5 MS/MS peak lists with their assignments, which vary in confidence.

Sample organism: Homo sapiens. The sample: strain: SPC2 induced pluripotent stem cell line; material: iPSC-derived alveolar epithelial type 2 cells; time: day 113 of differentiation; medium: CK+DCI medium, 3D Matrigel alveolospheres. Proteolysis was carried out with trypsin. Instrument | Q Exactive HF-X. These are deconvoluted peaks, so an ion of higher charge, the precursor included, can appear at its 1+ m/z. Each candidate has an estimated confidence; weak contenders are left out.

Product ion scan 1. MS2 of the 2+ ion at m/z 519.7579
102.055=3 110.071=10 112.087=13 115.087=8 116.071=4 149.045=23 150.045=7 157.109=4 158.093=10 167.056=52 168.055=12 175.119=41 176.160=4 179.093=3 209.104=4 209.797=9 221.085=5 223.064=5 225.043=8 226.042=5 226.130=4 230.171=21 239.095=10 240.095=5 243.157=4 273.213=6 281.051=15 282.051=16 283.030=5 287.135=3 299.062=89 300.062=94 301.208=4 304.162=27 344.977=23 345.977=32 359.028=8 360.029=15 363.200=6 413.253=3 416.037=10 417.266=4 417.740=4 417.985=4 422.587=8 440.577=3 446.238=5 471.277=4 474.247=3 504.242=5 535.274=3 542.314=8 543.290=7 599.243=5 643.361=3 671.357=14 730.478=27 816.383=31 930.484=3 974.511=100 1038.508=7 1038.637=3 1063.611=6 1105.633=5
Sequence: [TMT6plex]-AM[Oxidation]SAEER (90%)
Chemical formula: C38[13C]4H72N11[15N]O16S | Precursor error: -0.2 ppm | Share of listed intensity explained: 19% | Bond coverage: 4 of 6 | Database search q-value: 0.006 | From protein: 5-formyltetrahydrofolate cyclo-ligase (MTHFS, P49914) | Protein's organism: Homo sapiens
Peak annotations:
102.055=3[immonium E] 110.071=10[?] 112.087=13[immonium R-NH3] 115.087=8[?] 116.071=4[?] 149.045=23[?] 150.045=7[?] 157.109=4[y(1)-H2O] 158.093=10[y(1)-NH3] 167.056=52[?] 168.055=12[?] 175.119=41[y(1)] 176.160=4[?] 179.093=3[?] 209.104=4[?] 209.797=9[?] 221.085=5[?] 223.064=5[?] 225.043=8[?] 226.042=5[?] 226.130=4[?] 230.171=21[tag ion] 239.095=10[?] 240.095=5[?] 243.157=4[?] 273.213=6[a(1)] 281.051=15[?] 282.051=16[?] 283.030=5[?] 287.135=3[y(2)-NH3] 299.062=89[?] 300.062=94[?] 301.208=4[b(1)] 304.162=27[y(2)] 344.977=23[?] 345.977=32[?] 359.028=8[?] 360.029=15[?] 363.200=6[?] 413.253=3[?] 416.037=10[?] 417.266=4[?] 417.740=4[?] 417.985=4[?] 422.587=8[?] 440.577=3[?] 446.238=5[?] 471.277=4[b(3)-CH4SO] 474.247=3[?] 504.242=5[y(4)] 535.274=3[b(3)] 542.314=8[b(4)-CH4SO] 543.290=7[?] 599.243=5[?] 643.361=3[?] 671.357=14[b(5)-CH4SO] 730.478=27[?] 816.383=31[?] 930.484=3[?] 974.511=100[?] 1038.508=7[precursor] 1038.637=3[?] 1063.611=6[?] 1105.633=5[?]

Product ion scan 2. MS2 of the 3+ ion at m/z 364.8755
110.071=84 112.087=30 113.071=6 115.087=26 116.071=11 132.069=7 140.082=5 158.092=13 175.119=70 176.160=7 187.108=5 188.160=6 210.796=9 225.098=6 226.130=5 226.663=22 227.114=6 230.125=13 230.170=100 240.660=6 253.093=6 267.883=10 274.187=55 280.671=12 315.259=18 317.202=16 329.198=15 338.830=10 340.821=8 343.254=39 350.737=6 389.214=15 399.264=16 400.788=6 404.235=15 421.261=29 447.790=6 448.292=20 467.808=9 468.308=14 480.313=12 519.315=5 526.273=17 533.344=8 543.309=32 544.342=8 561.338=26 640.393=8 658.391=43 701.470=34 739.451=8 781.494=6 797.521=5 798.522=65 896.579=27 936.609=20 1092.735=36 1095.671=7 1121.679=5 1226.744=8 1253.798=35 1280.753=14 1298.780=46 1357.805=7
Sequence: [TMT6plex]-LHSHDVR (98%)
Chemical formula: C44[13C]4H78N15[15N]O13 | Precursor error: +0.7 ppm | Share of listed intensity explained: 37% | Bond coverage: 6 of 6 | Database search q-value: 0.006 | From protein: Stromal cell-derived factor 2 (SDF2, Q99470) | Protein's organism: Homo sapiens
Peak annotations:
110.071=84[immonium H] 112.087=30[immonium R-NH3] 113.071=6[?] 115.087=26[?] 116.071=11[?] 132.069=7[?] 140.082=5[?] 158.092=13[y(1)-NH3] 175.119=70[y(1)] 176.160=7[?] 187.108=5[?] 188.160=6[?] 210.796=9[?] 225.098=6[?] 226.130=5[?] 226.663=22[?] 227.114=6[?] 230.125=13[?] 230.170=100[tag ion] 240.660=6[b(2)²⁺] 253.093=6[?] 267.883=10[?] 274.187=55[y(2)] 280.671=12[?] 315.259=18[a(1)] 317.202=16[?] 329.198=15[?] 338.830=10[?] 340.821=8[?] 343.254=39[b(1)] 350.737=6[?] 389.214=15[y(3)] 399.264=16[?] 400.788=6[?] 404.235=15[?] 421.261=29[?] 447.790=6[?] 448.292=20[?] 467.808=9[?] 468.308=14[?] 480.313=12[b(2)] 519.315=5[?] 526.273=17[y(4)] 533.344=8[?] 543.309=32[?] 544.342=8[?] 561.338=26[?] 640.393=8[?] 658.391=43[?] 701.470=34[?] 739.451=8[?] 781.494=6[?] 797.521=5[?] 798.522=65[?] 896.579=27[?] 936.609=20[?] 1092.735=36[?] 1095.671=7[?] 1121.679=5[?] 1226.744=8[?] 1253.798=35[?] 1280.753=14[?] 1298.780=46[?] 1357.805=7[?]

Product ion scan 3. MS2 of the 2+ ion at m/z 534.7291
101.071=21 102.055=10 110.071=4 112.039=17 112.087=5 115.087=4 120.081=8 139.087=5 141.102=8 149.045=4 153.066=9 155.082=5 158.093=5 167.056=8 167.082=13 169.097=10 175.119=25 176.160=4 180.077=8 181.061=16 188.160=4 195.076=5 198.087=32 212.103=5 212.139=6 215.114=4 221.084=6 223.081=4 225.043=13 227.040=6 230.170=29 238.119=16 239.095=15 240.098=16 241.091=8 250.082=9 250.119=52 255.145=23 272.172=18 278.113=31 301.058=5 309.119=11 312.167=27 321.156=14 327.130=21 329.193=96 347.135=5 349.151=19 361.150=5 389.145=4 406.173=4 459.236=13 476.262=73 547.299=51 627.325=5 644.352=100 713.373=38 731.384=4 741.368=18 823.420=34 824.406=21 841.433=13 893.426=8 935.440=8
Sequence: [Acetyl]-SQS[Phospho]PAFGPR (85%); [Acetyl]-S[Phospho]QSPAFGPR (15%)
The doubt is over which residue is modified.
Chemical formula: C43H66N13O17P | Precursor error: -0.1 ppm | Share of listed intensity explained: 54% | Bond coverage: 6 of 8 | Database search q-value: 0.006 | From protein: Short transient receptor potential channel 6 (TRPC6, Q9Y210) | Protein's organism: Homo sapiens
Peak annotations for the first candidate:
101.071=21[immonium Q] 102.055=10[a(1)] 110.071=4[?] 112.039=17[?] 112.087=5[immonium R-NH3] 115.087=4[?] 120.081=8[immonium F] 139.087=5[?] 141.102=8[int PA-CO] 149.045=4[?] 153.066=9[?] 155.082=5[int GP] 158.093=5[y(1)-NH3] 167.056=8[?] 167.082=13[?] 169.097=10[int PA] 175.119=25[y(1)] 176.160=4[?] 180.077=8[?] 181.061=16[?] 188.160=4[?] 195.076=5[?] 198.087=32[?] 212.103=5[?] 212.139=6[?] 215.114=4[?] 221.084=6[?] 223.081=4[?] 225.043=13[?] 227.040=6[?] 230.170=29[?] 238.119=16[?] 239.095=15[?] 240.098=16[b(2)-H2O] 241.091=8[?] 250.082=9[?] 250.119=52[?] 255.145=23[y(2)-NH3] 272.172=18[y(2)] 278.113=31[?] 301.058=5[?] 309.119=11[?] 312.167=27[y(3)-NH3] 321.156=14[?] 327.130=21[b(3)-H3PO4] 329.193=96[y(3)] 347.135=5[?] 349.151=19[?] 361.150=5[?] 389.145=4[?] 406.173=4[?] 459.236=13[y(4)-NH3] 476.262=73[y(4)] 547.299=51[y(5)] 627.325=5[y(6)-NH3] 644.352=100[y(6)] 713.373=38[y(7)-H3PO4] 731.384=4[?] 741.368=18[?] 823.420=34[?] 824.406=21[?] 841.433=13[y(8)-H3PO4] 893.426=8[?] 935.440=8[?]

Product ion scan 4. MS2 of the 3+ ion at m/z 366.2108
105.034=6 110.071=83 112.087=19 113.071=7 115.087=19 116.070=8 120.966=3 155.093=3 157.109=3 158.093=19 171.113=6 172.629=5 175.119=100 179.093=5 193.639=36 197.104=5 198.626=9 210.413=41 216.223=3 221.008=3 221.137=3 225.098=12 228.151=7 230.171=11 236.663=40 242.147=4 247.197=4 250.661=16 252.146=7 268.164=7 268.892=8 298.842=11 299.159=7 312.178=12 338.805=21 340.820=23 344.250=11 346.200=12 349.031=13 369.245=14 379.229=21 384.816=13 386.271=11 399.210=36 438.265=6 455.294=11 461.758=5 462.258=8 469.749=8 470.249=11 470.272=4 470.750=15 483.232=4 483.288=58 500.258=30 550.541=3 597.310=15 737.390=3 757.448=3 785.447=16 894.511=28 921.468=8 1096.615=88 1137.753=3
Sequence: [TMT6plex]-RNPTSHR (98%)
Chemical formula: C42[13C]4H78N17[15N]O13 | Precursor error: +0.5 ppm | Share of listed intensity explained: 57% | Bond coverage: 6 of 6 | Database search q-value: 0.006 | From protein: Protein LSM14 homolog B (LSM14B, Q9BX40) | Protein's organism: Homo sapiens
Peak annotations:
105.034=6[?] 110.071=83[immonium H] 112.087=19[immonium R-NH3] 113.071=7[?] 115.087=19[?] 116.070=8[?] 120.966=3[?] 155.093=3[?] 157.109=3[y(1)-H2O] 158.093=19[y(1)-NH3] 171.113=6[?] 172.629=5[?] 175.119=100[y(1)] 179.093=5[?] 193.639=36[b(1)²⁺] 197.104=5[int SH-CO] 198.626=9[?] 210.413=41[?] 216.223=3[?] 221.008=3[?] 221.137=3[?] 225.098=12[int SH] 228.151=7[?] 230.171=11[tag ion] 236.663=40[?] 242.147=4[b(2)-NH3²⁺] 247.197=4[?] 250.661=16[b(2)²⁺] 252.146=7[?] 268.164=7[?] 268.892=8[?] 298.842=11[?] 299.159=7[y(5)²⁺] 312.178=12[y(2)] 338.805=21[?] 340.820=23[?] 344.250=11[?] 346.200=12[?] 349.031=13[?] 369.245=14[?] 379.229=21[?] 384.816=13[?] 386.271=11[b(1)] 399.210=36[y(3)] 438.265=6[?] 455.294=11[?] 461.758=5[b(6)²⁺] 462.258=8[?] 469.749=8[?] 470.249=11[?] 470.272=4[?] 470.750=15[?] 483.232=4[y(4)-NH3] 483.288=58[b(2)-NH3] 500.258=30[y(4)] 550.541=3[?] 597.310=15[y(5)] 737.390=3[?] 757.448=3[a(5)] 785.447=16[b(5)] 894.511=28[?] 921.468=8[?] 1096.615=88[precursor] 1137.753=3[?]

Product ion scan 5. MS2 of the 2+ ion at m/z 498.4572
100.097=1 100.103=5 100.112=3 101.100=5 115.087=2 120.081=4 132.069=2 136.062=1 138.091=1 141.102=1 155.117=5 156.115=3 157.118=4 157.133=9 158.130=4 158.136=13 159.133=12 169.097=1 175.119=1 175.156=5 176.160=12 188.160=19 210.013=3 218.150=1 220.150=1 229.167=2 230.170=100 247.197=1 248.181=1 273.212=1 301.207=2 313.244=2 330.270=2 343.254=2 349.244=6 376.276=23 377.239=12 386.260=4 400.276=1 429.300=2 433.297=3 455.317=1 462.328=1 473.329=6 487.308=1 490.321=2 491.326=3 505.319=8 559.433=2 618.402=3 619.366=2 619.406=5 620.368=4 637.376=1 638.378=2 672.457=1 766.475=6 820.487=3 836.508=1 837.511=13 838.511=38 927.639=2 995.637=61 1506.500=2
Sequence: unidentified